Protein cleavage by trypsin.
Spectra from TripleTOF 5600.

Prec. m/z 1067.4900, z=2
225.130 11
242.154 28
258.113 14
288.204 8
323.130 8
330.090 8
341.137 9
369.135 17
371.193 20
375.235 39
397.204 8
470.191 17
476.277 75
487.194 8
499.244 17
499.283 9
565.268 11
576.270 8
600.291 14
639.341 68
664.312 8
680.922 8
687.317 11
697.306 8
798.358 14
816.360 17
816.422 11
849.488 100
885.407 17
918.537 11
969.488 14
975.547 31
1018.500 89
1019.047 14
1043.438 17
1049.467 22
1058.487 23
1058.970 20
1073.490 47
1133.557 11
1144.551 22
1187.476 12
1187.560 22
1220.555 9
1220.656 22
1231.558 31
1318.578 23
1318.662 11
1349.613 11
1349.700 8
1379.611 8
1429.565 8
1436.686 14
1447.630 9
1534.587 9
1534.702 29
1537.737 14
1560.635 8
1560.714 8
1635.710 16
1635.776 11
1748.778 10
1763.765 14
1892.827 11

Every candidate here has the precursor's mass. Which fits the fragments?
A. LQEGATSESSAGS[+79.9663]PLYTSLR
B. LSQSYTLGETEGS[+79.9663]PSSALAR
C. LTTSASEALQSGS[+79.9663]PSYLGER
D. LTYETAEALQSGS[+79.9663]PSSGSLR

Answer A: LQEGATSESSAGS[+79.9663]PLYTSLR. Series b and y, matched ions: 19 for A, 0 for B, 1 for C and 2 for D.

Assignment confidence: almost certain, 98%
Assigned peaks:
242.15  b2
288.20  y2
371.19  b3
375.24  y3
476.28  y4
499.24  b5
600.29  b6
639.34  y5
687.32  b7
798.36  b8-H2O
816.36  b8
849.49  y7
885.41  b9-H2O
1018.50  prec-H3PO4++
1043.44  b11-H2O
1058.49  prec-H2O++
1058.97  prec-NH3++
1073.49  y9
1144.55  y10
1231.56  y11
1318.58  y12
1436.69  y14-H3PO4
1447.63  y13
1534.70  y14
1537.74  y15-H3PO4
1560.71  b16-H3PO4
1635.71  y15
1748.78  b18-H3PO4
1763.77  y17
1892.83  y18